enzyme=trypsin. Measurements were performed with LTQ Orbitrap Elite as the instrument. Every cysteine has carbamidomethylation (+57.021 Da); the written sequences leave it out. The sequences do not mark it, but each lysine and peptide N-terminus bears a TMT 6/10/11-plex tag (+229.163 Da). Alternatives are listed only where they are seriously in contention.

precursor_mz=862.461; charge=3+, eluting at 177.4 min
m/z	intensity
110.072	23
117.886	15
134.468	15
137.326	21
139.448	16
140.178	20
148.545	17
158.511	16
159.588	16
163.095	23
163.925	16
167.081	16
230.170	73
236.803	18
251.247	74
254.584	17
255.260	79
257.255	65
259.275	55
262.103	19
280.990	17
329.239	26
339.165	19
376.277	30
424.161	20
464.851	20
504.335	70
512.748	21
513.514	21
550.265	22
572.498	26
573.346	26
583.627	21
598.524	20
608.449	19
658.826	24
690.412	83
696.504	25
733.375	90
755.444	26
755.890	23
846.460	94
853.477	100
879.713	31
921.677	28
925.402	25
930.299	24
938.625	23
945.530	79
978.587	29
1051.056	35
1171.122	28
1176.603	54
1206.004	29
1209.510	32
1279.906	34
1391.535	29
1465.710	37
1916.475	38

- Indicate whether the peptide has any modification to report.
  No modification to report.

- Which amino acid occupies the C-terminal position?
  K, that is, lysine.

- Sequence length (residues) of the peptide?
  Residue count: 19.

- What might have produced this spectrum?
  TLECLVSGSPSATSIYWQK
Chance of being right: 99%
Next best: none

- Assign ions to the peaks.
  376.277 is y1; 504.335 is y2; 690.412 is y3; 853.477 is y4; 573.346 is b3; 733.375 is b4; 846.460 is b5; 945.530 is b6; 1176.603 is b9; 550.265 is internal SIYW; 230.170 is tag ion

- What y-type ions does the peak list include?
  y1, y2, y3 and y4.

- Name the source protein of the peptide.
  Hemicentin (MGAL_10B039176, A0A8B6HCL2), residues 2063 to 2081.

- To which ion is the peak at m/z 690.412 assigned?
  m/z 690.412 is identified as y3, representing the last 3 residues (WQK), charge 1+.

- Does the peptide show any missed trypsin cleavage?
  No missed cleavages.